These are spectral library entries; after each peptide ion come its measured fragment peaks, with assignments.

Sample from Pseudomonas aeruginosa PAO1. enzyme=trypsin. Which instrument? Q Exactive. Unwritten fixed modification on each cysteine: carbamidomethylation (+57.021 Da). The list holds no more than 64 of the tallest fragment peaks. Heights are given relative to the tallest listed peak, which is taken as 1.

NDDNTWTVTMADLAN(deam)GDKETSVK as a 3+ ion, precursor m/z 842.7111
m/z: 175.119 | I: 0.51
m/z: 178.052 | I: 0.06
m/z: 201.123 | I: 0.06
m/z: 210.025 | I: 0.58
m/z: 216.098 | I: 0.12
m/z: 230.077 | I: 0.23 | ion: b2
m/z: 238.118 | I: 0.06
m/z: 288.203 | I: 0.06
m/z: 345.104 | I: 0.09 | ion: b3
m/z: 387.269 | I: 0.47
m/z: 456.207 | I: 0.10
m/z: 490.238 | I: 0.07
m/z: 541.222 | I: 0.07
m/z: 555.276 | I: 0.25
m/z: 559.233 | I: 0.08
m/z: 601.341 | I: 0.08
m/z: 668.355 | I: 0.22
m/z: 671.381 | I: 0.07
m/z: 711.338 | I: 0.09
m/z: 715.376 | I: 0.30
m/z: 742.415 | I: 0.11
m/z: 747.378 | I: 0.08
m/z: 790.881 | I: 0.09 | ion: y15++
m/z: 798.446 | I: 0.12
m/z: 824.465 | I: 0.47
m/z: 825.447 | I: 1.00
m/z: 828.453 | I: 0.24
m/z: 833.921 | I: 0.10
m/z: 834.424 | I: 0.20
m/z: 840.401 | I: 0.10 | ion: y16++
m/z: 863.445 | I: 0.10 | ion: y8
m/z: 872.904 | I: 0.09
m/z: 890.933 | I: 0.09 | ion: y17++
m/z: 954.435 | I: 0.22
m/z: 974.013 | I: 0.23
m/z: 978.467 | I: 0.42 | ion: y9
m/z: 979.485 | I: 0.08
m/z: 983.962 | I: 0.07 | ion: y18++
m/z: 984.493 | I: 0.21
m/z: 984.979 | I: 0.08
m/z: 1003.947 | I: 0.07
m/z: 1013.567 | I: 0.38
m/z: 1031.497 | I: 0.21 | ion: y10-H2O
m/z: 1049.510 | I: 0.31 | ion: y10
m/z: 1101.588 | I: 0.12
m/z: 1126.649 | I: 0.30
m/z: 1162.594 | I: 0.08 | ion: y11
m/z: 1277.627 | I: 0.11 | ion: y12
m/z: 1348.651 | I: 0.11 | ion: y13
m/z: 1580.741 | I: 0.11 | ion: y15
m/z: 1581.775 | I: 0.09
Confidence: 98%

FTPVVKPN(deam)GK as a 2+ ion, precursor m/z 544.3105
m/z: 84.081 | I: 0.10 | ion: K-NH3 immonium
m/z: 86.097 | I: 0.17
m/z: 89.071 | I: 0.04
m/z: 92.017 | I: 0.11
m/z: 110.071 | I: 0.03
m/z: 120.081 | I: 0.16 | ion: F immonium
m/z: 129.102 | I: 0.15 | ion: y1-H2O
m/z: 147.113 | I: 0.03 | ion: y1
m/z: 162.226 | I: 0.03
m/z: 169.133 | I: 0.31 | ion: internal-PV-CO
m/z: 175.119 | I: 0.10
m/z: 176.107 | I: 0.27
m/z: 178.053 | I: 0.14
m/z: 183.076 | I: 0.03
m/z: 186.089 | I: 0.02
m/z: 195.014 | I: 0.04
m/z: 197.128 | I: 0.24 | ion: internal-PV
m/z: 200.101 | I: 0.02
m/z: 201.124 | I: 0.02
m/z: 204.133 | I: 0.16 | ion: y2
m/z: 210.025 | I: 0.69
m/z: 212.022 | I: 0.04
m/z: 212.041 | I: 0.04
m/z: 221.128 | I: 0.43 | ion: a2
m/z: 228.170 | I: 0.04 | ion: internal-VK
m/z: 249.123 | I: 0.19 | ion: b2
m/z: 262.150 | I: 0.16
m/z: 285.134 | I: 0.08
m/z: 288.120 | I: 0.02
m/z: 296.196 | I: 0.08 | ion: internal-PVV
m/z: 309.096 | I: 0.02
m/z: 333.015 | I: 0.08
m/z: 371.727 | I: 0.03 | ion: y7++
m/z: 398.204 | I: 0.03 | ion: y4-H2O
m/z: 411.249 | I: 0.04
m/z: 415.726 | I: 0.03
m/z: 416.215 | I: 0.31 | ion: y4
m/z: 420.253 | I: 1.00 | ion: y8++
m/z: 424.288 | I: 0.04
m/z: 440.250 | I: 0.03 | ion: internal-VKPN(deam)
m/z: 470.777 | I: 0.03 | ion: y9++
m/z: 636.373 | I: 0.15 | ion: internal-PVVKPN(deam)
m/z: 643.375 | I: 0.28 | ion: y6
m/z: 742.442 | I: 0.08 | ion: y7
m/z: 825.454 | I: 0.04
m/z: 839.501 | I: 0.35 | ion: y8
m/z: 888.394 | I: 0.03
m/z: 1053.682 | I: 0.03
Confidence: 98%

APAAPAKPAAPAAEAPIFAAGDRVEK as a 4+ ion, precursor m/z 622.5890
m/z: 178.054 | I: 0.07
m/z: 183.149 | I: 0.19 | ion: internal-PI-CO
m/z: 209.104 | I: 0.07
m/z: 210.025 | I: 0.19
m/z: 211.107 | I: 0.16
m/z: 211.144 | I: 0.07 | ion: internal-PI
m/z: 228.134 | I: 0.35
m/z: 240.134 | I: 1.00 | ion: b3
m/z: 283.175 | I: 0.18 | ion: a4
m/z: 297.192 | I: 0.30 | ion: internal-PAK
m/z: 311.171 | I: 0.41 | ion: b4
m/z: 368.231 | I: 0.15 | ion: internal-APAK
m/z: 387.708 | I: 0.12 | ion: y7++
m/z: 388.224 | I: 0.17 | ion: b9++
m/z: 408.223 | I: 0.07 | ion: b5
m/z: 412.038 | I: 0.12
m/z: 440.214 | I: 0.20 | ion: internal-PAAEA
m/z: 452.748 | I: 0.14
m/z: 479.260 | I: 0.07 | ion: b6
m/z: 488.266 | I: 0.07
m/z: 496.762 | I: 0.17 | ion: y9++
m/z: 536.321 | I: 0.46 | ion: internal-PAAPAK
m/z: 547.956 | I: 0.31 | ion: y16+++
m/z: 563.815 | I: 0.20
m/z: 572.312 | I: 0.06
m/z: 601.831 | I: 0.49 | ion: y11++
m/z: 605.083 | I: 0.07
m/z: 607.358 | I: 0.19 | ion: b7
m/z: 607.831 | I: 0.24 | ion: b14++
m/z: 613.829 | I: 0.17
m/z: 637.350 | I: 0.18 | ion: y12++
m/z: 643.352 | I: 0.12 | ion: b15++
m/z: 658.416 | I: 0.07
m/z: 659.417 | I: 0.13
m/z: 665.326 | I: 0.21
m/z: 678.391 | I: 0.07
m/z: 703.373 | I: 0.36 | ion: y6
m/z: 704.393 | I: 0.06
m/z: 726.395 | I: 0.06 | ion: y22+++
m/z: 737.395 | I: 0.19 | ion: y14++
m/z: 758.487 | I: 0.15
m/z: 766.376 | I: 0.16
m/z: 772.909 | I: 0.19 | ion: y15++
m/z: 773.766 | I: 0.06
m/z: 774.409 | I: 0.54 | ion: y7
m/z: 775.432 | I: 0.30
m/z: 790.395 | I: 0.13
m/z: 821.433 | I: 0.53 | ion: y16++
m/z: 845.445 | I: 0.52 | ion: y8
m/z: 846.474 | I: 0.39 | ion: b10
m/z: 887.527 | I: 0.21
m/z: 904.488 | I: 0.13
m/z: 916.508 | I: 0.06
m/z: 940.995 | I: 0.50 | ion: y19++
m/z: 975.521 | I: 0.22
m/z: 992.518 | I: 0.53 | ion: y9
m/z: 1003.548 | I: 0.10
m/z: 1015.569 | I: 0.26
m/z: 1016.567 | I: 0.90
m/z: 1106.607 | I: 0.07 | ion: b24++
m/z: 1117.598 | I: 0.06
m/z: 1127.600 | I: 0.21
m/z: 1202.652 | I: 0.55 | ion: y11
m/z: 1273.678 | I: 0.13 | ion: y12
Confidence: 98%

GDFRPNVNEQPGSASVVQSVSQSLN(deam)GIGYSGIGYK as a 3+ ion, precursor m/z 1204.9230
m/z: 295.140 | I: 0.05
m/z: 297.153 | I: 0.10 | ion: internal-VQS-H2O
m/z: 310.175 | I: 0.06 | ion: y2
m/z: 315.165 | I: 0.04 | ion: internal-VQS
m/z: 367.197 | I: 0.32 | ion: y3
m/z: 382.170 | I: 0.06
m/z: 476.224 | I: 0.17 | ion: b4
m/z: 481.237 | I: 0.06
m/z: 537.301 | I: 0.15 | ion: y5
m/z: 598.317 | I: 0.16
m/z: 624.334 | I: 0.28 | ion: y6
m/z: 726.374 | I: 0.11
m/z: 758.388 | I: 0.05 | ion: a7
m/z: 769.856 | I: 0.04 | ion: b15-H2O++
m/z: 770.357 | I: 0.05 | ion: b15-H2O++ isotope
m/z: 786.387 | I: 0.13 | ion: b7
m/z: 787.395 | I: 0.19 | ion: y7
m/z: 819.383 | I: 0.05 | ion: b16-H2O++
m/z: 819.885 | I: 0.12
m/z: 844.417 | I: 0.46 | ion: y8
m/z: 877.925 | I: 0.06 | ion: b17++
m/z: 878.417 | I: 0.07
m/z: 900.437 | I: 0.06 | ion: b8
m/z: 957.493 | I: 0.15 | ion: y9
m/z: 985.476 | I: 0.18 | ion: b19++
m/z: 1014.522 | I: 0.58 | ion: y10
m/z: 1026.504 | I: 0.11
m/z: 1029.475 | I: 0.20 | ion: b9
m/z: 1129.550 | I: 0.84 | ion: y11
m/z: 1157.531 | I: 1.00 | ion: b10
m/z: 1199.621 | I: 0.10
m/z: 1229.123 | I: 0.10
m/z: 1242.630 | I: 0.31 | ion: y12
m/z: 1311.652 | I: 0.05 | ion: y13-H2O
m/z: 1312.616 | I: 0.05
m/z: 1329.672 | I: 0.41 | ion: y13
m/z: 1398.633 | I: 0.12 | ion: b13
m/z: 1440.678 | I: 0.05
m/z: 1441.692 | I: 0.06
m/z: 1442.694 | I: 0.10
m/z: 1457.715 | I: 0.06 | ion: y14
m/z: 1469.685 | I: 0.06 | ion: b14
m/z: 1484.719 | I: 0.04
m/z: 1526.727 | I: 0.05
m/z: 1527.735 | I: 0.11 | ion: y15-NH3
m/z: 1544.752 | I: 0.60 | ion: y15
m/z: 1556.710 | I: 0.06 | ion: b15
m/z: 1643.812 | I: 0.12 | ion: y16
m/z: 1655.770 | I: 0.18 | ion: b16
m/z: 1730.845 | I: 0.17 | ion: y17
m/z: 1731.857 | I: 0.27 | ion: y17 isotope
m/z: 1754.824 | I: 0.17 | ion: b17
m/z: 1755.833 | I: 0.20 | ion: b17 isotope
m/z: 1841.902 | I: 0.06 | ion: y18-NH3
m/z: 1842.888 | I: 0.14
m/z: 1858.920 | I: 0.04 | ion: y18
m/z: 1859.915 | I: 0.11
m/z: 1860.891 | I: 0.05
m/z: 1882.898 | I: 0.05 | ion: b18
m/z: 1883.899 | I: 0.07 | ion: b18 isotope
m/z: 1957.977 | I: 0.05 | ion: y19
m/z: 1958.988 | I: 0.12 | ion: y19 isotope
m/z: 2068.994 | I: 0.05 | ion: b20
m/z: 2069.972 | I: 0.11
Confidence: 99%